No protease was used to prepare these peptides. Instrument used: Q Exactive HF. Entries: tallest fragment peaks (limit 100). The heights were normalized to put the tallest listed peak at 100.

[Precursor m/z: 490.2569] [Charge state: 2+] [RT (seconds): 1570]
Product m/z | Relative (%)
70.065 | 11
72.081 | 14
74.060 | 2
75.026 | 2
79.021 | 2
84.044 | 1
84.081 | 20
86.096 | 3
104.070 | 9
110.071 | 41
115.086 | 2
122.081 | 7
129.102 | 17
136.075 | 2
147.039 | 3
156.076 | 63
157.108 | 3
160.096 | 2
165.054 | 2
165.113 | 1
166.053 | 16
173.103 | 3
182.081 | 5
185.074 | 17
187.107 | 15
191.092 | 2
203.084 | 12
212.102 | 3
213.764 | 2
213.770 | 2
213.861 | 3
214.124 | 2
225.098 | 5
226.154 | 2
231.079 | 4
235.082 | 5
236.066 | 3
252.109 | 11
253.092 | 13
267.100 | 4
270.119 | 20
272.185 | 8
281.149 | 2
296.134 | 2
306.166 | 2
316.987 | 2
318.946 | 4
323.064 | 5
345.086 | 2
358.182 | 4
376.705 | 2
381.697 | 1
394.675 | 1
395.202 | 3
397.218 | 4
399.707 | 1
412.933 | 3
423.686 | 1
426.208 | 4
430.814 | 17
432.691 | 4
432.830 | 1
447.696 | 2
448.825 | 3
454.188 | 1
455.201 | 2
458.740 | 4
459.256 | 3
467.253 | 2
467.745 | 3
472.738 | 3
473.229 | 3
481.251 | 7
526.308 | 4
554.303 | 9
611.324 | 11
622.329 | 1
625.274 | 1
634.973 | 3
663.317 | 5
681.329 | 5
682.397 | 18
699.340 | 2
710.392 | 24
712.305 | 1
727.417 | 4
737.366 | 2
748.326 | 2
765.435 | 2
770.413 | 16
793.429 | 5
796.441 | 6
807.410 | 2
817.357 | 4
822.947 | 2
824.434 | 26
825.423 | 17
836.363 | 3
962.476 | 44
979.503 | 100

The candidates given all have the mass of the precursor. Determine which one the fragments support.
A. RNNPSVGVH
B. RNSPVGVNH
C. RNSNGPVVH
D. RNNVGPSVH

It is B, RNSPVGVNH. b and y ions matched: 2 for A, 10 for B, 4 for C and 2 for D.

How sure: high
Fragment ions:
ion	m/z
P immonium	70.065
V immonium	72.081
H immonium	110.071
y1	156.076
y2-H2O	252.109
y2-NH3	253.092
y2	270.119
b6++	306.166
b3	358.182
y4	426.208
parent-H2O++	481.251
a5	526.308
b5	554.303
b6	611.324
y6	622.329
a7	682.397
b7	710.392
a8	796.441
b8-NH3	807.410
b8	824.434
parent	979.503